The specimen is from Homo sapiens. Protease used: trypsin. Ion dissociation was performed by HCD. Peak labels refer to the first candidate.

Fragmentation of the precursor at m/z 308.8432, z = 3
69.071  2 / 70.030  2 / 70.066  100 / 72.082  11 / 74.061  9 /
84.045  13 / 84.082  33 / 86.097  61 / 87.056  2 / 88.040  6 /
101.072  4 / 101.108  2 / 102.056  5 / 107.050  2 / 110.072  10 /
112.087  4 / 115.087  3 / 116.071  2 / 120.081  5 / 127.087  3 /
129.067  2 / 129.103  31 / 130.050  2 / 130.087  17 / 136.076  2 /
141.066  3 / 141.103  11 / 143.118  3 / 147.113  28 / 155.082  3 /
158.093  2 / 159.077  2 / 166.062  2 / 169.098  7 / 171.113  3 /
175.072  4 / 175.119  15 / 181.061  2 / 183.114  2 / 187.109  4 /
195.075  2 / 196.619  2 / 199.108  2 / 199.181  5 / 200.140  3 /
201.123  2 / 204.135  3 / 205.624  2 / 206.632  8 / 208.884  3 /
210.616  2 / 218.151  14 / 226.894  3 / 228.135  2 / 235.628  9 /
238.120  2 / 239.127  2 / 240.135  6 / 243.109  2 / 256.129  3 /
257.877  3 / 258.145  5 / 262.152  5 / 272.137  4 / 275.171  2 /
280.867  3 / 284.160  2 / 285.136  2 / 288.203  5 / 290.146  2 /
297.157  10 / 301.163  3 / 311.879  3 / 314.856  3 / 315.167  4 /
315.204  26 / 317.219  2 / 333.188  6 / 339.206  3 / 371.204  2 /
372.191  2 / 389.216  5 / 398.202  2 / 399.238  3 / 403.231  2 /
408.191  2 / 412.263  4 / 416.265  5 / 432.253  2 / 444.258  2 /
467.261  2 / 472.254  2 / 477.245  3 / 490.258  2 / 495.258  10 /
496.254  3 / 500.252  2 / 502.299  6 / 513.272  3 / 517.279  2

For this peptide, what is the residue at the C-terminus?
Lysine (K).

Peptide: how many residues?
Its length is 9 residues.

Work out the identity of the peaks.
70.07 = imm(P); 74.06 = y1²⁺; 84.05 = imm(E-H2O); 84.08 = imm(K-NH3); 101.11 = imm(K); 102.06 = a1; 129.10 = y1-H2O; 130.09 = y1-NH3; 147.11 = y1; 169.10 = b3-H2O²⁺; 200.14 = y2-H2O; 201.12 = y2-NH3; 206.63 = y4²⁺; 218.15 = y2; 238.12 = internal PTG-H2O; 240.14 = b2-H2O; 256.13 = internal PTG; 258.15 = b2; 315.20 = y3; 412.26 = y4; 495.26 = b5-H2O; 513.27 = b5

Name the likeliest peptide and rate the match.
* EKPTGPPAK, probability 98%